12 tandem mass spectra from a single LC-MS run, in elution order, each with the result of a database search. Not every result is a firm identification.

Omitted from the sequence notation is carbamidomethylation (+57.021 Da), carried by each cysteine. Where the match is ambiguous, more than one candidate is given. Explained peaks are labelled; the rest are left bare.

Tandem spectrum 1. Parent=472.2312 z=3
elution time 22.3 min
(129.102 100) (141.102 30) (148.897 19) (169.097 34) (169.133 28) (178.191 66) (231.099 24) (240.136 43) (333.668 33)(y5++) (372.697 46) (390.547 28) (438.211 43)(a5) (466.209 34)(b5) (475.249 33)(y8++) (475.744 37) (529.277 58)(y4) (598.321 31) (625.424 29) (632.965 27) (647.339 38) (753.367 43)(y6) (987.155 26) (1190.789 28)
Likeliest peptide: GGDHVPVSHEQPR
Confidence: 90%
Modifications: none | Elemental formula: C59H91N21O20 | Explained intensity: 28% | Residues the ladder does not order: G1-V5, P6-V7, E10-R13

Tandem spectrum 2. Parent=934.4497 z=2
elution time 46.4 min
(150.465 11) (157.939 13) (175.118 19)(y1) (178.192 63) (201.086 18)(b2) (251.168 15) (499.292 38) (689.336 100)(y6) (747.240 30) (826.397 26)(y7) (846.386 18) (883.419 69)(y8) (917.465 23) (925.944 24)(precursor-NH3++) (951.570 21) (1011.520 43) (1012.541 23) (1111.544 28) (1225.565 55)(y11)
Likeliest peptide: EALDTIDVQGHPQTGMR
Confidence: 90%
Modifications: none | Elemental formula: C77H126N24O28S | Explained intensity: 49% | Residues the ladder does not order: E1-A2, L3-I6, D7-Q9, P12-M16

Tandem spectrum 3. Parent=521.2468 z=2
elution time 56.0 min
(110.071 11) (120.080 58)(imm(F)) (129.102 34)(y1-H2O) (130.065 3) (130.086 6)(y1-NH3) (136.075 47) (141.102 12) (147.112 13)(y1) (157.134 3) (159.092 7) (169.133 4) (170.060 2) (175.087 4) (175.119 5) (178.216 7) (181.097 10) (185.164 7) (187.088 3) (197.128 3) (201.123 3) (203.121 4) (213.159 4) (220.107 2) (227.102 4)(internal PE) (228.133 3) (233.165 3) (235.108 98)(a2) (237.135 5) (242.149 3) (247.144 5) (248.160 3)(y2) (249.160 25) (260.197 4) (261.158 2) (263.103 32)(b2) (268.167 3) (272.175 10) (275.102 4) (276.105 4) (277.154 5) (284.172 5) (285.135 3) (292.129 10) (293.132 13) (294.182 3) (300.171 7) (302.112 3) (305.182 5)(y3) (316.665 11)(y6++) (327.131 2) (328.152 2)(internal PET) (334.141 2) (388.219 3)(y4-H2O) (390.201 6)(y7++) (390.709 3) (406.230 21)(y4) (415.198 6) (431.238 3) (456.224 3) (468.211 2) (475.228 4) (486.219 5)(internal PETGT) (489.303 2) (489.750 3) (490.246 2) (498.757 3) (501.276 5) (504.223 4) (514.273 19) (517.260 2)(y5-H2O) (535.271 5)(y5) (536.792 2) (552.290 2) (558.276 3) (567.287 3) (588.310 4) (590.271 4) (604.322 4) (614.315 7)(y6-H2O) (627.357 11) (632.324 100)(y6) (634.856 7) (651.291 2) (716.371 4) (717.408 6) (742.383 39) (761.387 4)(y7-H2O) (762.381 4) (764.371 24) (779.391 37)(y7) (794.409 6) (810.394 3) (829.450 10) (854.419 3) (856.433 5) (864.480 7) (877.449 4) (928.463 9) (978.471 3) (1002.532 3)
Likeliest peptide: DFFPETGTK
Confidence: 99%
Modifications: none | Elemental formula: C48H68N10O16 | Explained intensity: 48% | Residues the ladder does not order: D1-F2

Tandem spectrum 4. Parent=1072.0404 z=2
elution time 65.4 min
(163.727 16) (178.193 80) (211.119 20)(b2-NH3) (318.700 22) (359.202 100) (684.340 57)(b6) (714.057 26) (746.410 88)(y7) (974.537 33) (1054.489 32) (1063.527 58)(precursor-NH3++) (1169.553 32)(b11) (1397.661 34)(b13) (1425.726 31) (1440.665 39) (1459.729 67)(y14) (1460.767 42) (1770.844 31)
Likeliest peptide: ARPFPDGLAEDIDKGEVSAR
Confidence: 60%

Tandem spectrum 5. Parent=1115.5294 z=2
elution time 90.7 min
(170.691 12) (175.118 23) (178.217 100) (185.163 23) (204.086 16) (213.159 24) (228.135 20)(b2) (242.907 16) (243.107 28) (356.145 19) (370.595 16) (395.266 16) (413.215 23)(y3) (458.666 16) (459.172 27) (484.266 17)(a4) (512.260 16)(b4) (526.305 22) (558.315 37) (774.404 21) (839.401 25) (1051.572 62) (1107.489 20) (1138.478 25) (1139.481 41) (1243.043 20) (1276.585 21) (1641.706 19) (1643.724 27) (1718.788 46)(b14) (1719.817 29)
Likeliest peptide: LNFHPDQEDQFFSLVHEK
Confidence: 60%

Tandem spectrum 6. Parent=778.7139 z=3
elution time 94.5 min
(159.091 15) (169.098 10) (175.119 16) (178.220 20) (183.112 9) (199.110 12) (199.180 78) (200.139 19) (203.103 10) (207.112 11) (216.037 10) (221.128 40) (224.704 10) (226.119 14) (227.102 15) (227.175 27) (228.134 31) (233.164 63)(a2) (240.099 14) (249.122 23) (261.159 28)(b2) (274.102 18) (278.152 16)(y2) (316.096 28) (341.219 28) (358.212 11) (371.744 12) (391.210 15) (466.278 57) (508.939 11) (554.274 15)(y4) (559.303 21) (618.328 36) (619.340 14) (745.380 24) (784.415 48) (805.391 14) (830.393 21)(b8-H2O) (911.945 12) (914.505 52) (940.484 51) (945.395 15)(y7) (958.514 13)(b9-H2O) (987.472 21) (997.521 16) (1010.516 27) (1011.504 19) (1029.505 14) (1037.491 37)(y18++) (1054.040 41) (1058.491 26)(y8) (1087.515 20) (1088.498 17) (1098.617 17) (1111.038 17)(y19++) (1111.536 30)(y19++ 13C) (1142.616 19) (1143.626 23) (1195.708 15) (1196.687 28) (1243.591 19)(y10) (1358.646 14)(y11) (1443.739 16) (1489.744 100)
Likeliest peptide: IFTTGDVNKDGKLDFEEFMK
Confidence: 90%
Modifications: none | Elemental formula: C105H160N24O34S | Explained intensity: 20% | Residues the ladder does not order: T3-K9, G11-K12, D14-E16, E17-F18, M19-K20

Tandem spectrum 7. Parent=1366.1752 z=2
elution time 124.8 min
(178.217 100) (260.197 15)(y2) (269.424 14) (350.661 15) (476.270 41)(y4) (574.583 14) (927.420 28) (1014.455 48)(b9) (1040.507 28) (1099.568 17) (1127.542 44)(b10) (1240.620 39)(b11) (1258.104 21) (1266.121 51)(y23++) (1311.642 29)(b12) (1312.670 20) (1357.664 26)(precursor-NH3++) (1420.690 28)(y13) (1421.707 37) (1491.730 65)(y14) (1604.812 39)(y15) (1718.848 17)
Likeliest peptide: SIPDTYAEHLIAGGLMTQEEVSEIK
Confidence: 90%
Modifications: none | Elemental formula: C119H191N29O42S | Explained intensity: 58% | Residues the ladder does not order: S1-I2, P3-H9, G13-V21, S22-E23, I24-K25

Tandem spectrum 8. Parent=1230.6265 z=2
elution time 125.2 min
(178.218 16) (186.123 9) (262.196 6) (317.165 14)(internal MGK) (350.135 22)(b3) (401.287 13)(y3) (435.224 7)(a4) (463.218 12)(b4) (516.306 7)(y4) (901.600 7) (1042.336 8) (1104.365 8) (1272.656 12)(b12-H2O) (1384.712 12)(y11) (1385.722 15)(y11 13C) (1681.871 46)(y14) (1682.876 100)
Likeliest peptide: YEGLMGKPSILTYQYAEDLIR
Confidence: 90%
Modifications: none | Elemental formula: C112H174N26O34S | Explained intensity: 51% | Residues the ladder does not order: Y1-G3, M5-K7, P8-I10, L11-E17, L19-R21

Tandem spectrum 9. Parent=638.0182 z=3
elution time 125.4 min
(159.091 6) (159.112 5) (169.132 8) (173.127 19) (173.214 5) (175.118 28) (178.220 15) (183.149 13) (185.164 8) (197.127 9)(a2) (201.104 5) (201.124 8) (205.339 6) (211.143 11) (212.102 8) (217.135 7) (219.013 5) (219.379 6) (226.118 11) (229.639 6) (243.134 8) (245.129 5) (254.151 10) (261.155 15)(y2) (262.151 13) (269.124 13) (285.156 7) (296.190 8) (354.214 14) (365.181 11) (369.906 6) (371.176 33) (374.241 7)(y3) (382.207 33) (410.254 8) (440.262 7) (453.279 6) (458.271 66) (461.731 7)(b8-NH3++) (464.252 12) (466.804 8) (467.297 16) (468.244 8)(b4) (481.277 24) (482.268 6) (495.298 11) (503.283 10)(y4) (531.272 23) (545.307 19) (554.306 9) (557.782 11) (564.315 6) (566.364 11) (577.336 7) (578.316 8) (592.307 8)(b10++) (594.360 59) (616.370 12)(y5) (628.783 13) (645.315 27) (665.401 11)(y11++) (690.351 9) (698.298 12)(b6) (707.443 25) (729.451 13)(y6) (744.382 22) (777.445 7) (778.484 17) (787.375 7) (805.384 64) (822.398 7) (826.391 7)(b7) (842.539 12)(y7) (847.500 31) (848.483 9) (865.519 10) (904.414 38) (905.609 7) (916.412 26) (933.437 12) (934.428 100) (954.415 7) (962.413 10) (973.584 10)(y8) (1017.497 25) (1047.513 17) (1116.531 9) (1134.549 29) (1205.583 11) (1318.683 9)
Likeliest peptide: (pyro)-QLKDDDKLMLLLEINK
Confidence: 90%
Modifications: cyclisation to pyroglutamate on the N-terminus | Elemental formula: C85H146N20O27S | Explained intensity: 10% | Residues the ladder does not order: Q1-D4, N15-K16

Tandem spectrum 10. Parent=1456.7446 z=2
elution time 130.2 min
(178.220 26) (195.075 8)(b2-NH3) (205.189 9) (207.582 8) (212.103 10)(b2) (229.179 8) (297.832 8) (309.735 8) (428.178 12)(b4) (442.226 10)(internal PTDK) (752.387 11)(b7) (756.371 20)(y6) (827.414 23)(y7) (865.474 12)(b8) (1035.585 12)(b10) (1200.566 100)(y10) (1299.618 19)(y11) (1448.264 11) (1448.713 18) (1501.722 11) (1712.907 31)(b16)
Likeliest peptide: NPTDKPVIGISTYNIVPFEAGQYFNK
Confidence: 90%
Modifications: none | Elemental formula: C135H202N32O40 | Explained intensity: 71% | Residues the ladder does not order: N1-P2, T3-D4, K5-V7, G9-I10, S11-I15, P17-E19, G21-K26

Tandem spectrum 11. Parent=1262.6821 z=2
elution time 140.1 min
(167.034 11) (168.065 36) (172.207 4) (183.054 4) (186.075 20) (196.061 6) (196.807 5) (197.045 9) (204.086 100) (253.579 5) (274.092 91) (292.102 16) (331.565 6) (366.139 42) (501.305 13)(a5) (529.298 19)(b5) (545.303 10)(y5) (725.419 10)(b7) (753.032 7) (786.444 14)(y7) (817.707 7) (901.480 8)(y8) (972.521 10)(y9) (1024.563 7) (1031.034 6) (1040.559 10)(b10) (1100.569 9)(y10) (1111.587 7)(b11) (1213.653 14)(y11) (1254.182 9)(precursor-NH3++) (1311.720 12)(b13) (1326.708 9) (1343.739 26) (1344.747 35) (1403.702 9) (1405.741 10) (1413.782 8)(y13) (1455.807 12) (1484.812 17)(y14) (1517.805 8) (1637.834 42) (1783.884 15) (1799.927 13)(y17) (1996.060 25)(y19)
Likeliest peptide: KASELPVSEVASILQADLQNGLNK
Confidence: 90%
Modifications: none | Elemental formula: C109H186N30O38 | Explained intensity: 28% | Residues the ladder does not order: K1-L5, P6-V7, S8-V10, S12-I13, L18-Q19, N20-K24

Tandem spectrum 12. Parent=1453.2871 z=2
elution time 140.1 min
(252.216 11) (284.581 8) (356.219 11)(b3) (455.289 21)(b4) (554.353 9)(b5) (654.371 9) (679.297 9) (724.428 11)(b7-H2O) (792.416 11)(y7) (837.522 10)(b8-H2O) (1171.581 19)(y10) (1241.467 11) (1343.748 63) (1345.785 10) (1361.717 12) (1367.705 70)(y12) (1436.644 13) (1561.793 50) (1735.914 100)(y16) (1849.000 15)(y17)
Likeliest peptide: LLEVVTSISDIPTGIPVHLELASMTNR
Confidence: 90%
Modifications: none | Elemental formula: C128H217N33O41S | Explained intensity: 59% | Residues the ladder does not order: L1-E3, T6-D10, P12-I15, P16-V17, H18-E20, L21-R27

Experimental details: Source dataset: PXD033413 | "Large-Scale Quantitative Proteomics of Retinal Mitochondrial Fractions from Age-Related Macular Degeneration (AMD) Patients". The specimen is from Homo sapiens. Label-free quantitative proteomics of organelle (mitochondria)-enriched fractions of retinal pigment epithelium from human donor eyes, comparing donors without AMD (Minnesota Grading System stage 1) with donors with early AMD (stage 2). The aim is to find dysregulation of the RPE mitochondrial proteome during the transition from healthy aging to early AMD. Conditions of this sample: material: retinal pigment epithelium, organelle-enriched fraction; clinical group: early AMD (Minnesota Grading System stage 2). Digested with trypsin. Which instrument? Orbitrap Fusion Lumos.